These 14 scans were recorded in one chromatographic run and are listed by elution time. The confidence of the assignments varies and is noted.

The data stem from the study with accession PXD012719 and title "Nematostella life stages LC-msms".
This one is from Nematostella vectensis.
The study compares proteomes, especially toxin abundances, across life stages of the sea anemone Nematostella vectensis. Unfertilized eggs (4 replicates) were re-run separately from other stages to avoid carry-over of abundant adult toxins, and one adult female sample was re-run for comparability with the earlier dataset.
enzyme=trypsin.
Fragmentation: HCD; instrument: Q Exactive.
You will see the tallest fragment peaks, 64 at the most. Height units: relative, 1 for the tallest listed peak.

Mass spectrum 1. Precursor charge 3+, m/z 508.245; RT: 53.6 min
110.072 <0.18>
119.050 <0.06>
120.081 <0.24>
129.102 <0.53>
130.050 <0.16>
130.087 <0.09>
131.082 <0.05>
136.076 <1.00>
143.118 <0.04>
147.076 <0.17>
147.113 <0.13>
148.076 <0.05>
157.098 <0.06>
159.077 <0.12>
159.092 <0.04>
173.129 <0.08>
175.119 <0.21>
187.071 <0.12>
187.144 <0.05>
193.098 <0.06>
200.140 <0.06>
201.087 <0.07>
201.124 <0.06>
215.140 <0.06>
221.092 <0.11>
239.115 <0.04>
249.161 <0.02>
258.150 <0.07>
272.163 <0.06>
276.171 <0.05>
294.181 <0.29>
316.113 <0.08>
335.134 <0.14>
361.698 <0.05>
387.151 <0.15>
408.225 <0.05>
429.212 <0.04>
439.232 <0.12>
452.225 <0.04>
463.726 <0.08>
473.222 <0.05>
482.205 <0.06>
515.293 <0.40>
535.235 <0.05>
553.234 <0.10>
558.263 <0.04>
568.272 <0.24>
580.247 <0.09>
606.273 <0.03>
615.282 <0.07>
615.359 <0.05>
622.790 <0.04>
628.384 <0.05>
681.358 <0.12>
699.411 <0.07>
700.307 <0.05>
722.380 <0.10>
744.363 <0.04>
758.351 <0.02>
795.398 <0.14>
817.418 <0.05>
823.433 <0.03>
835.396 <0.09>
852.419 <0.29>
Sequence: (+43.01)-ATHEAFTGGAKDFK
Chance of being right: 30%
Ions assigned:
m/z 110.072: H immonium
m/z 120.081: F immonium
m/z 129.102: y1-H2O
m/z 130.087: y1-NH3
m/z 147.113: y1
m/z 276.171: y2-H2O
m/z 294.181: y2
m/z 361.698: y7²⁺
m/z 482.205: b4
m/z 553.234: b5
m/z 606.273: b12-H2O²⁺
m/z 615.282: b12²⁺
m/z 700.307: b6
m/z 722.380: y7
m/z 823.433: y8

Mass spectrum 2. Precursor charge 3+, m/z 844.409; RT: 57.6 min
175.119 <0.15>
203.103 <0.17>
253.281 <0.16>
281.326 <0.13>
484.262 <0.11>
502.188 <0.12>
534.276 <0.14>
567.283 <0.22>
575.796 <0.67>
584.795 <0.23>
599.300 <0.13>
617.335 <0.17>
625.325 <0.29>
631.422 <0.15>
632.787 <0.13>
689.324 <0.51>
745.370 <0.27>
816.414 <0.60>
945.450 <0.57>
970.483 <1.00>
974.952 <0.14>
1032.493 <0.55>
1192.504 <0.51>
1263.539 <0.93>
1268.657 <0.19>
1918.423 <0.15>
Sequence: TETIRPASNPTVAC(+57.02)SEAFNTAHR via the M+1 peak
Chance of being right: 98%
PTMs: carbamidomethylation on C14 | Elemental formula: C105H168N34O37S | Calculated monoisotopic mass: 2529.2030 Da | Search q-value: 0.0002 | Stretches of unproven order: T1-N9, F18-N19, T20-H22
Ions assigned:
m/z 175.119: y1
m/z 203.103: a2
m/z 484.262: y4
m/z 534.276: b10²⁺
m/z 575.796: b11-H2O²⁺
m/z 584.795: b11²⁺
m/z 625.325: b12-H2O²⁺
m/z 745.370: y6
m/z 816.414: y7
m/z 945.450: y8
m/z 970.483: b9
m/z 1032.493: y9
m/z 1192.504: y10
m/z 1263.539: y11

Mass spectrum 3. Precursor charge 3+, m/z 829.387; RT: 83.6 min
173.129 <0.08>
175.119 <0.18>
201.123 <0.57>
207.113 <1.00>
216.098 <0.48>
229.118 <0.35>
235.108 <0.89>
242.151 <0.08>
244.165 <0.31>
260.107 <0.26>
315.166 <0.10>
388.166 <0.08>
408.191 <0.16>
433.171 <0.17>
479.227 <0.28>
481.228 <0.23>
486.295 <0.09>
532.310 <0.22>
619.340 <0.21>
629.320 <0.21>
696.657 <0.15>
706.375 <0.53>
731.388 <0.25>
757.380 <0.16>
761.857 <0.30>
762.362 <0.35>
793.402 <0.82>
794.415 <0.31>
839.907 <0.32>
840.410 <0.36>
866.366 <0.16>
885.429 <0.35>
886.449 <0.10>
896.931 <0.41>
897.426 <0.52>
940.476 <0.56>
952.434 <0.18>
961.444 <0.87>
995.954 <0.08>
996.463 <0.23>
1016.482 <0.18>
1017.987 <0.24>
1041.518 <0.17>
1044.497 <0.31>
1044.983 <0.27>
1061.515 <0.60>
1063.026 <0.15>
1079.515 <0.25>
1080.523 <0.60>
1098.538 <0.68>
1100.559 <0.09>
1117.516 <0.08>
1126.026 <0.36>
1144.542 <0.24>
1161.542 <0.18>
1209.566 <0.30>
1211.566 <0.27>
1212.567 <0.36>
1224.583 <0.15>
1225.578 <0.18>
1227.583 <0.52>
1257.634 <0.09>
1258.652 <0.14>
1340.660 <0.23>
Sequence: YAESIENGVWTNQFDNTANRR via the M+1 peak
Chance of being right: 99%
PTMs: none | Elemental formula: C106H157N33O37 | Calculated monoisotopic mass: 2484.1418 Da | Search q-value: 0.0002 | Taxon: Nematostella vectensis | Stretches of unproven order: G8-V9, W10-D15, N16-R20
Ions assigned:
m/z 175.119: y1
m/z 207.113: a2
m/z 235.108: b2
m/z 433.171: b4-H2O
m/z 731.388: y6
m/z 761.857: y12²⁺
m/z 762.362: y12²⁺ iso1
m/z 839.907: y14²⁺
m/z 840.410: y14²⁺ iso1
m/z 896.931: y15²⁺
m/z 897.426: y15²⁺ iso1
m/z 952.434: y16-H2O²⁺
m/z 961.444: y16²⁺
m/z 1017.987: y17²⁺
m/z 1061.515: y18²⁺
m/z 1117.516: y19-NH3²⁺
m/z 1126.026: y19²⁺
m/z 1161.542: y20²⁺

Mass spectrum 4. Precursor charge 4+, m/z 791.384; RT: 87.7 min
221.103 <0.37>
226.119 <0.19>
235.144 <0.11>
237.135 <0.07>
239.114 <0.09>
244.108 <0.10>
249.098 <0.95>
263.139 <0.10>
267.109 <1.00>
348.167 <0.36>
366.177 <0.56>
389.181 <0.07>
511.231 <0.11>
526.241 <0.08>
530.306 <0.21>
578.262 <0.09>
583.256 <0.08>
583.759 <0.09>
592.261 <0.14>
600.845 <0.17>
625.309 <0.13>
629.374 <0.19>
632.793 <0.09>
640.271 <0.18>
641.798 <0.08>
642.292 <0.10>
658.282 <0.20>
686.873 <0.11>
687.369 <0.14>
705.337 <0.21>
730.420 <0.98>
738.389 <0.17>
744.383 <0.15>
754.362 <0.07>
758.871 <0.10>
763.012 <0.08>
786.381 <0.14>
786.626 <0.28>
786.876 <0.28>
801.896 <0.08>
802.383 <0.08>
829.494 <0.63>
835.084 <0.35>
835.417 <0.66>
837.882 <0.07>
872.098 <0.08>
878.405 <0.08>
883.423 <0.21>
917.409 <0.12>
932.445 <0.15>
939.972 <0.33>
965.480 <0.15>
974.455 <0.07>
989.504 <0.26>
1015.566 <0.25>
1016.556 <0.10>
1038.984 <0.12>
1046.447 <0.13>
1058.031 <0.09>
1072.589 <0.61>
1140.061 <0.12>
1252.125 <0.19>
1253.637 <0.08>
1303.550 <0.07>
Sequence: EHVYEPQYHVIYDDGDKGWVTVNQLR via the M+2 peak
Chance of being right: 99%
PTMs: none | Elemental formula: C143H206N38O44 | Calculated monoisotopic mass: 3159.5050 Da | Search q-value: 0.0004 | Taxon: Nematostella vectensis | Stretches of unproven order: E1-H2, Y4-E5, P6-Y8, G15-D16, N23-R26
Ions assigned:
m/z 226.119: internal PQ
m/z 235.144: internal VY-CO
m/z 237.135: internal HV
m/z 239.114: a2
m/z 244.108: internal GW
m/z 249.098: b2-H2O
m/z 263.139: internal VY
m/z 267.109: b2
m/z 348.167: b3-H2O
m/z 366.177: b3
m/z 389.181: internal PQY
m/z 511.231: b4-H2O
m/z 526.241: internal PQYH
m/z 530.306: y4
m/z 583.256: b9-H2O²⁺
m/z 583.759: b9-H2O²⁺ iso1
m/z 592.261: b9²⁺
m/z 600.845: y10²⁺
m/z 625.309: internal PQYHV
m/z 629.374: y5
m/z 632.793: b10-H2O²⁺
m/z 640.271: b5-H2O
m/z 641.798: b10²⁺
m/z 658.282: b5
m/z 686.873: y12²⁺
m/z 687.369: y12²⁺ iso1
m/z 730.420: y6
m/z 738.389: internal PQYHVI
m/z 744.383: y13²⁺
m/z 786.381: precursor-H2O⁴⁺
m/z 786.626: precursor-NH3⁴⁺
m/z 786.876: precursor-NH3⁴⁺ iso1
m/z 801.896: y14²⁺
m/z 829.494: y7
m/z 835.084: y21³⁺
m/z 835.417: y21³⁺ iso1
m/z 883.423: y15²⁺
m/z 932.445: y23³⁺
m/z 939.972: y16²⁺
m/z 965.480: y24³⁺
m/z 989.504: y17²⁺
m/z 1015.566: y8
m/z 1046.447: b8
m/z 1058.031: y18²⁺
m/z 1072.589: y9
m/z 1252.125: y21²⁺

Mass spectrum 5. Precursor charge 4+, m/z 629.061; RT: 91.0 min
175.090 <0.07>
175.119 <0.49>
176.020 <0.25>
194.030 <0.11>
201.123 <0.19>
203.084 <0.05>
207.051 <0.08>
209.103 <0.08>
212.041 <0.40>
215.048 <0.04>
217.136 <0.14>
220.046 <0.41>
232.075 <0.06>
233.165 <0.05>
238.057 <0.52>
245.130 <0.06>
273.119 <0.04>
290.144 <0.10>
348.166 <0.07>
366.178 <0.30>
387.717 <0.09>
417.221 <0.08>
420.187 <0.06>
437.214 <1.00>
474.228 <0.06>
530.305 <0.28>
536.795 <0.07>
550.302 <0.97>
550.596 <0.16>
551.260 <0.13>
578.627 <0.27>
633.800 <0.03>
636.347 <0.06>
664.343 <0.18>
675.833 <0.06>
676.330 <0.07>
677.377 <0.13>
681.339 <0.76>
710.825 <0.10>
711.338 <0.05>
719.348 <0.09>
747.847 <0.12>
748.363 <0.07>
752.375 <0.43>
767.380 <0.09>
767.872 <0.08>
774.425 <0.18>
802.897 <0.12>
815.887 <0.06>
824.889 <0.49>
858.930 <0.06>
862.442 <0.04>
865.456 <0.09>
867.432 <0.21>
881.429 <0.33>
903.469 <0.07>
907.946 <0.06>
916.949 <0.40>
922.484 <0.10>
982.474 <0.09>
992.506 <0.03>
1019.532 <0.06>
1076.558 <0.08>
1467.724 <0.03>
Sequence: DLHANIKEEYHSGPGLAMLFDR
Chance of being right: 75%
Ions assigned:
m/z 175.090: internal AM-CO
m/z 175.119: y1
m/z 201.123: a2
m/z 203.084: internal AM
m/z 209.103: internal HA
m/z 217.136: internal ML-CO
m/z 245.130: internal ML
m/z 273.119: y2-NH3
m/z 290.144: y2
m/z 348.166: b3-H2O
m/z 366.178: b3
m/z 387.717: b7-H2O²⁺
m/z 420.187: y3-NH3
m/z 437.214: b4
m/z 550.302: y4
m/z 551.260: b5
m/z 636.347: a6
m/z 664.343: b6
m/z 675.833: b11²⁺
m/z 676.330: b11²⁺ iso1
m/z 681.339: y5
m/z 710.825: b12-NH3²⁺
m/z 719.348: b12²⁺
m/z 747.847: b13²⁺
m/z 752.375: y6
m/z 774.425: b7-H2O
m/z 815.887: b15-H2O²⁺
m/z 824.889: b15²⁺
m/z 865.456: y7
m/z 881.429: b16²⁺
m/z 903.469: b8-H2O
m/z 907.946: b17-H2O²⁺
m/z 916.949: b17²⁺
m/z 922.484: y8
m/z 982.474: b18²⁺
m/z 1019.532: y9
m/z 1076.558: y10

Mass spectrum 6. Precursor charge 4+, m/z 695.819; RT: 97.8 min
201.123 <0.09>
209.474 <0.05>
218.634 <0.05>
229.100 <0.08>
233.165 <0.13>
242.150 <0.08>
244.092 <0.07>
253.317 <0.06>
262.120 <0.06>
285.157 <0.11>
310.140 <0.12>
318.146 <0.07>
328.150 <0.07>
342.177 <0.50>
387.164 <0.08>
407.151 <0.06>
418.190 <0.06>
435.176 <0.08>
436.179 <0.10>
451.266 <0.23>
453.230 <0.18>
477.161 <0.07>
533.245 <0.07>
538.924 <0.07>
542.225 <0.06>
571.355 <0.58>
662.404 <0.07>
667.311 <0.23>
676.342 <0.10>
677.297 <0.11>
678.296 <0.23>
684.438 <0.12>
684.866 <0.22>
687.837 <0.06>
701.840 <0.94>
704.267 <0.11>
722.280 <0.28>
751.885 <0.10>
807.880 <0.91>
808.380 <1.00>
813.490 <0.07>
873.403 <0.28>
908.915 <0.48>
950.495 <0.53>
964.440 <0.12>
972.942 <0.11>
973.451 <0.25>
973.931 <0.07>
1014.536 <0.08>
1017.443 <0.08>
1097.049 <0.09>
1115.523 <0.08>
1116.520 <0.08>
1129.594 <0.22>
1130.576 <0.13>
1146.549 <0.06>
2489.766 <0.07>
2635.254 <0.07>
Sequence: QDYSPMLQAMPDMRPMHSPDLYR via the M+1 peak
Chance of being right: 99%
PTMs: none | Elemental formula: C119H183N33O36S4 | Calculated monoisotopic mass: 2778.2386 Da | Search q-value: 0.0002 | Taxon: Nematostella vectensis | Stretches of unproven order: Q1-D2, S4-M6, P11-D12, M13-R14, P15-H17, S18-D20, L21-R23
Ions assigned:
m/z 244.092: b2
m/z 407.151: b3
m/z 451.266: y3
m/z 477.161: b4-NH3
m/z 538.924: y13³⁺
m/z 677.297: b17³⁺
m/z 701.840: y11²⁺
m/z 704.267: b6-H2O
m/z 722.280: b6
m/z 807.880: y13²⁺
m/z 808.380: y13²⁺ iso1
m/z 873.403: y14²⁺
m/z 908.915: y15²⁺
m/z 964.440: y16-NH3²⁺
m/z 972.942: y16²⁺
m/z 973.451: y16²⁺ iso1
m/z 1017.443: b9-NH3
m/z 1115.523: y9
m/z 1116.520: y9 iso1

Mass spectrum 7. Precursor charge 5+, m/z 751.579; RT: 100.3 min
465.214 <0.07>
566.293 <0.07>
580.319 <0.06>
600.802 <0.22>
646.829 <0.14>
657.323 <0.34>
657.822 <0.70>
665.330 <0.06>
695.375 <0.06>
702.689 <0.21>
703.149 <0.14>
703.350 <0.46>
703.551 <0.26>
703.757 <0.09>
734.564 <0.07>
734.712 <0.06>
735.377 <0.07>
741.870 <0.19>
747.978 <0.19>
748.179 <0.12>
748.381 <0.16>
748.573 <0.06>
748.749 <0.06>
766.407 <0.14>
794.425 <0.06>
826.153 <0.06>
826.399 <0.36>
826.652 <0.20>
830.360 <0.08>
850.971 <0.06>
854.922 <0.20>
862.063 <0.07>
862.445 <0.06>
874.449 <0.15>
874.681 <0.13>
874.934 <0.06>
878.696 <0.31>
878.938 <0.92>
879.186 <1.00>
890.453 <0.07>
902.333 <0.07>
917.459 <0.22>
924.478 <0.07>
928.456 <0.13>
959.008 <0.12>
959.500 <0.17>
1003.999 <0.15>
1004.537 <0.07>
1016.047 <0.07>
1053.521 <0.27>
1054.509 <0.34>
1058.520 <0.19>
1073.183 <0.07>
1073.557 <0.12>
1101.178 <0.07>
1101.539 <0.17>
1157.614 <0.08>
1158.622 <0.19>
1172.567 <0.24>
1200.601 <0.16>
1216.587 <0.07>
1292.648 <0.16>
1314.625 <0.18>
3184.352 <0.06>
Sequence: QIPLSC(+57.02)SGHTRPVVDLHFSDITPHGYFLISAC(+57.02)K via the M+1 peak
Chance of being right: 60%
Ions assigned:
m/z 465.214: y4
m/z 646.829: y11²⁺
m/z 702.689: y18³⁺
m/z 703.149: y31⁵⁺
m/z 703.350: y31⁵⁺ iso1
m/z 703.551: y31⁵⁺ iso2
m/z 703.757: y31⁵⁺ iso3
m/z 747.978: precursor-NH3⁵⁺
m/z 748.179: precursor-NH3⁵⁺ iso1
m/z 748.381: precursor-NH3⁵⁺ iso2
m/z 854.922: y15²⁺
m/z 928.456: y16²⁺
m/z 1053.521: y18²⁺
m/z 1292.648: y11

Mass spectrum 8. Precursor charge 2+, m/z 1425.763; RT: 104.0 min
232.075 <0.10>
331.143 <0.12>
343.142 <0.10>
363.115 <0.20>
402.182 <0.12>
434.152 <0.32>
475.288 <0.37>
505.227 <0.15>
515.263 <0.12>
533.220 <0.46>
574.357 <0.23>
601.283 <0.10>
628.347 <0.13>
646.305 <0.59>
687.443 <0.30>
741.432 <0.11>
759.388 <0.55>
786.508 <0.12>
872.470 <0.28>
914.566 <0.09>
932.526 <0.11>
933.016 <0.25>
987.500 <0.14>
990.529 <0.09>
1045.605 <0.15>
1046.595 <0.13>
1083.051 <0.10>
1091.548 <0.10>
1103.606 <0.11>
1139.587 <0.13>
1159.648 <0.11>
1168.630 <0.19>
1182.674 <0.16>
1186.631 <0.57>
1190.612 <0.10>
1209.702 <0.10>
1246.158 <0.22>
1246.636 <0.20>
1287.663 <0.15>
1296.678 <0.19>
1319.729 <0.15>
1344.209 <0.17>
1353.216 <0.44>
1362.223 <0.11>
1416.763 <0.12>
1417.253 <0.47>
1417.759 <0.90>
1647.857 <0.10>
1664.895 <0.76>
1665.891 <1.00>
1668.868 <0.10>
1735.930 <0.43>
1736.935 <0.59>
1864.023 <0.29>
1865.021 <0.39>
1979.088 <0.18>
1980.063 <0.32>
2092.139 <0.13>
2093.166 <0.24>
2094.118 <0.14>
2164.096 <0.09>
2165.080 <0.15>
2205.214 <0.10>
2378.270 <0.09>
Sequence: none found

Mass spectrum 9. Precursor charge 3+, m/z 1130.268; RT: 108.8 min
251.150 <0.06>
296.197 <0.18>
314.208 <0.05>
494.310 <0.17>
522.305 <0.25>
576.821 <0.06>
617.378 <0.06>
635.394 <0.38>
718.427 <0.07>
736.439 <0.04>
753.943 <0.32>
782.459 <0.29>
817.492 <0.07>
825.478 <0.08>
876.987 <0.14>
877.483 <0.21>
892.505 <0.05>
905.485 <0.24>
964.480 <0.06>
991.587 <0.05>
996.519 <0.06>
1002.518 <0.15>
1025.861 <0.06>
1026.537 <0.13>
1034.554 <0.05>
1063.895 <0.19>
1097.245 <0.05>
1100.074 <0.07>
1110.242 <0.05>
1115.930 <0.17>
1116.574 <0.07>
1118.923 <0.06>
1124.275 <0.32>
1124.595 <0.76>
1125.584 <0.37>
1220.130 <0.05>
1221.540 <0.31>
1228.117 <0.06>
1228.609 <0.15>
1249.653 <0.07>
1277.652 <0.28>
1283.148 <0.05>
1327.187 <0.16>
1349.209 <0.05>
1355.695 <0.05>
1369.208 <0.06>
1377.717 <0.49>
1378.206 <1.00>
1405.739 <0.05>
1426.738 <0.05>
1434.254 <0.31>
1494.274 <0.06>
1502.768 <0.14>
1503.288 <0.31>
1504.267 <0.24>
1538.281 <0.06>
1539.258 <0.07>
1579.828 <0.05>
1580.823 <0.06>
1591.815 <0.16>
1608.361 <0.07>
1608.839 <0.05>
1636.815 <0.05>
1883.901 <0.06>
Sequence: VTLAHLTVVQELC(+57.02)DMDLLK(+57.02)TPEHFPIRR
Chance of being right: 25%
Competing matches: VTLAHLTVVQE(+57.02)LC(+57.02)DMDLLKTPEHFPIRR (5%)
Positional isomers that this scan does not fully resolve.
Ions assigned (top candidate):
m/z 251.150: internal HL
m/z 296.197: b3-H2O
m/z 314.208: b3
m/z 494.310: a5
m/z 522.305: b5
m/z 576.821: y9²⁺
m/z 617.378: b6-H2O
m/z 635.394: b6
m/z 718.427: b7-H2O
m/z 736.439: b7
m/z 782.459: y12²⁺
m/z 817.492: b8-H2O
m/z 825.478: y6
m/z 905.485: y14²⁺
m/z 1026.537: b18²⁺
m/z 1034.554: y8-NH3
m/z 1097.245: y27³⁺
m/z 1124.275: precursor-H2O³⁺
m/z 1124.595: precursor-NH3³⁺
m/z 1228.117: y19²⁺
m/z 1228.609: y19²⁺ iso1
m/z 1277.652: y20²⁺
m/z 1327.187: y21²⁺
m/z 1369.208: y22-NH3²⁺
m/z 1377.717: y22²⁺
m/z 1434.254: y23²⁺
m/z 1494.274: y24-NH3²⁺
m/z 1502.768: y24²⁺
m/z 1538.281: y25²⁺
m/z 1579.828: b14
m/z 1580.823: b14 iso1

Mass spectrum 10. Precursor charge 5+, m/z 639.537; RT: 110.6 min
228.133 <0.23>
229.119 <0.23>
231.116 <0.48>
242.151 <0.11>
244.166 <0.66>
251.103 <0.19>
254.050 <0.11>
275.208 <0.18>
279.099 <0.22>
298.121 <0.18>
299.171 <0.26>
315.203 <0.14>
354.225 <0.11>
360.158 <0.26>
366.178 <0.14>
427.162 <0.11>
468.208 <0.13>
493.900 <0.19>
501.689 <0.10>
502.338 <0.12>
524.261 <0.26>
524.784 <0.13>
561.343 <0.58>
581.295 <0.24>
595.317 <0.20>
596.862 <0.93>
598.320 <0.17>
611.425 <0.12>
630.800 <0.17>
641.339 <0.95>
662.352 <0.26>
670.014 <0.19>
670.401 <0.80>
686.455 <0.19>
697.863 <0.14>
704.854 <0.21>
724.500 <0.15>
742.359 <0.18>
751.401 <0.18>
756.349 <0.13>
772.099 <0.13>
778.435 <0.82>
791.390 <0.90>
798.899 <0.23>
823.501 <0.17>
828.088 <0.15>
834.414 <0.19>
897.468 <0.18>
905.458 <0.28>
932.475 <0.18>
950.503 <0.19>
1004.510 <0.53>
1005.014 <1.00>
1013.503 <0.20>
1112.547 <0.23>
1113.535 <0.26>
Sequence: MVEVLAEEAHVVTPMSEFAGQIHAIVKQK via the M+2 peak
Chance of being right: 90%
PTMs: none | Elemental formula: C142H231N37O42S2 | Calculated monoisotopic mass: 3190.6519 Da | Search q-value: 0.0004 | Taxon: Nematostella vectensis | Stretches of unproven order: M1-V2, V4-T13, P14-M15, S16-E17, G20-I22, A24-I25, V26-K29
Ions assigned:
m/z 231.116: b2
m/z 299.171: internal GQI
m/z 360.158: b3
m/z 502.338: y4
m/z 561.343: y10²⁺
m/z 595.317: y16³⁺
m/z 596.862: y11²⁺
m/z 670.401: y12²⁺
m/z 686.455: y6
m/z 704.854: b13²⁺
m/z 778.435: y14²⁺
m/z 823.501: y7

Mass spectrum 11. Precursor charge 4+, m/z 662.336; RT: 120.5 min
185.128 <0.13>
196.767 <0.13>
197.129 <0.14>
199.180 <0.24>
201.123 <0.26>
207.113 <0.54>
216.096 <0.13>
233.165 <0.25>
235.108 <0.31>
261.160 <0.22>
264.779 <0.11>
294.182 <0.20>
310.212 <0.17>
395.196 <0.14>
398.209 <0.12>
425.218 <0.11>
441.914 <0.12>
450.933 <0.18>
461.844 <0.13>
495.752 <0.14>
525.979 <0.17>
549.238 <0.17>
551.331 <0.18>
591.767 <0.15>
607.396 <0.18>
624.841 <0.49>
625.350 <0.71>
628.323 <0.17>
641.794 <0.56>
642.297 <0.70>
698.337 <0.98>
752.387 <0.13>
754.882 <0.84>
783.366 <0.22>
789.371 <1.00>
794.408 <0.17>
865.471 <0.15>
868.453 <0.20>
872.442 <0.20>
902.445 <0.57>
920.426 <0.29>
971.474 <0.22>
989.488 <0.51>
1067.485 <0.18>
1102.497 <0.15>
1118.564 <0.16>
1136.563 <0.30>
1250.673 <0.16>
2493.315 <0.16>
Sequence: KPVEGYDISFLITNFHTEQMFK via the M+2 peak
Chance of being right: 99%
PTMs: none | Elemental formula: C123H182N28O35S | Calculated monoisotopic mass: 2643.3043 Da | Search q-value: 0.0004 | Taxon: Nematostella vectensis | Stretches of unproven order: K1-D7, T13-N14, T17-Q19, F21-K22
Ions assigned:
m/z 197.129: internal PV
m/z 201.123: internal IS
m/z 207.113: internal SF-CO
m/z 216.096: internal TN
m/z 233.165: internal FL-CO
m/z 235.108: internal SF
m/z 261.160: internal FL
m/z 294.182: y2
m/z 395.196: b7²⁺
m/z 425.218: y3
m/z 641.794: y10²⁺
m/z 642.297: y10²⁺ iso1
m/z 698.337: y11²⁺
m/z 754.882: y12²⁺
m/z 783.366: y6
m/z 789.371: b7
m/z 902.445: b8
m/z 920.426: y7
m/z 971.474: b9-H2O
m/z 989.488: b9
m/z 1067.485: y8
m/z 1118.564: b10-H2O
m/z 1136.563: b10

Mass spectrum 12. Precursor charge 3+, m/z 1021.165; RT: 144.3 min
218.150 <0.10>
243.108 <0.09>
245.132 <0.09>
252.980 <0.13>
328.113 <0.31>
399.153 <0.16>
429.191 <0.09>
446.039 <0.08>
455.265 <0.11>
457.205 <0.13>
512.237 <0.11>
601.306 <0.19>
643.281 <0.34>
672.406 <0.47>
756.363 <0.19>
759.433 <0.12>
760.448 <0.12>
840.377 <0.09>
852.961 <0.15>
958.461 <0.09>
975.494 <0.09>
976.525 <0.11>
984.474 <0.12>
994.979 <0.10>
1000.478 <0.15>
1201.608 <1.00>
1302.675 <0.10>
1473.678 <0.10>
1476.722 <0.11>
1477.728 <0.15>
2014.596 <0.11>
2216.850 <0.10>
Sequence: DVNQWIMLAPDDALSSTPESESPPLFAK via the M+3 peak
Chance of being right: 90%
PTMs: none | Elemental formula: C136H208N32O46S | Calculated monoisotopic mass: 3057.4641 Da | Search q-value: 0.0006 | Taxon: Nematostella vectensis | Stretches of unproven order: D1-Q4, M7-L8, A9-L14, P18-E21, P23-F26, A27-K28
Ions assigned:
m/z 218.150: y2
m/z 243.108: internal NQ
m/z 245.132: internal IM
m/z 328.113: internal PDD
m/z 399.153: internal APDD
m/z 455.265: internal PPLF
m/z 457.205: b4
m/z 512.237: internal PDDAL
m/z 601.306: y11²⁺
m/z 643.281: b5
m/z 672.406: y6
m/z 756.363: b6
m/z 759.433: y7
m/z 1000.478: b8
m/z 1201.608: y11
m/z 1302.675: y12
m/z 1476.722: y14
m/z 1477.728: y14 iso1

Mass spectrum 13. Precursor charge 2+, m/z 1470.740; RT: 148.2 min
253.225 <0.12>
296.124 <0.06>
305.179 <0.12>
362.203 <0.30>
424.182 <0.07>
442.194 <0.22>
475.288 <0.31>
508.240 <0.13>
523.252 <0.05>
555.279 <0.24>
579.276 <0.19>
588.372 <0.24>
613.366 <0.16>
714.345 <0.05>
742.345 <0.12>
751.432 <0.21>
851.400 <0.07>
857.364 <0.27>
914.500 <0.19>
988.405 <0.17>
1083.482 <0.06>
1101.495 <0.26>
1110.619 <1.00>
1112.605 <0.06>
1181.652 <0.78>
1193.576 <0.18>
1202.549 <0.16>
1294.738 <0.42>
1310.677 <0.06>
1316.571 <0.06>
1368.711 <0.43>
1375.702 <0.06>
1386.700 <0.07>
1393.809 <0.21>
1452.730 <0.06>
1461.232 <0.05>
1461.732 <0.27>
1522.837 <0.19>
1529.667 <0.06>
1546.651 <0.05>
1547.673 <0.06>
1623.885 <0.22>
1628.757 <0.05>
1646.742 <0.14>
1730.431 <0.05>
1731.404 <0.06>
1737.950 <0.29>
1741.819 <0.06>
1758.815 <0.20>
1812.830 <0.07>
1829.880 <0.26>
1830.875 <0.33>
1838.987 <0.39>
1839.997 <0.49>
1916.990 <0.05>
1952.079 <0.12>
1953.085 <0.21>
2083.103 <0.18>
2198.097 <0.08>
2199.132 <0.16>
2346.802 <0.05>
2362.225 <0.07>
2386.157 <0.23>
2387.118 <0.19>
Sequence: SYKEAYDMLTNTEVLAPVYYILGGTK via the M+1 peak
Chance of being right: 99%
PTMs: none | Elemental formula: C135H207N29O42S | Calculated monoisotopic mass: 2938.4674 Da | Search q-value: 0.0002 | Taxon: Nematostella vectensis | Stretches of unproven order: S1-E4, P17-V18, G24-K26
Ions assigned:
m/z 305.179: y3
m/z 362.203: y4
m/z 475.288: y5
m/z 508.240: b4
m/z 523.252: internal PVYY
m/z 579.276: b5
m/z 588.372: y6
m/z 714.345: a6
m/z 742.345: b6
m/z 751.432: y7
m/z 857.364: b7
m/z 914.500: y8
m/z 988.405: b8
m/z 1083.482: b9-H2O
m/z 1101.495: b9
m/z 1110.619: y10
m/z 1181.652: y11
m/z 1202.549: b10
m/z 1294.738: y12
m/z 1316.571: b11
m/z 1393.809: y13
m/z 1461.232: precursor-H2O²⁺
m/z 1461.732: precursor-NH3²⁺
m/z 1522.837: y14
m/z 1529.667: b13-NH3
m/z 1546.651: b13
m/z 1623.885: y15
m/z 1737.950: y16
m/z 1741.819: b15-NH3
m/z 1758.815: b15
m/z 1812.830: b16-NH3
m/z 1829.880: b16
m/z 1830.875: b16 iso1
m/z 1838.987: y17
m/z 1839.997: y17 iso1
m/z 1952.079: y18
m/z 1953.085: y18 iso1
m/z 2083.103: y19

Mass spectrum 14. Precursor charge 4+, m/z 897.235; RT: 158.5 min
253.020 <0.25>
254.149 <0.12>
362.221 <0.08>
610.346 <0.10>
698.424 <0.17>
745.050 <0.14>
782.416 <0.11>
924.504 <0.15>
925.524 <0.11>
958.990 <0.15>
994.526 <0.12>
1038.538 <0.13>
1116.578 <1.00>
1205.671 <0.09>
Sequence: ASIPMILSLGVTGLPFAGADVGGFFKNPEPELLAR via the M+1 peak
Chance of being right: 60%
Ions assigned:
m/z 254.149: b3-H2O
m/z 698.424: y6
m/z 782.416: y22³⁺
m/z 924.504: y8
m/z 958.990: y18²⁺
m/z 994.526: y19²⁺
m/z 1038.538: y9
m/z 1116.578: y21²⁺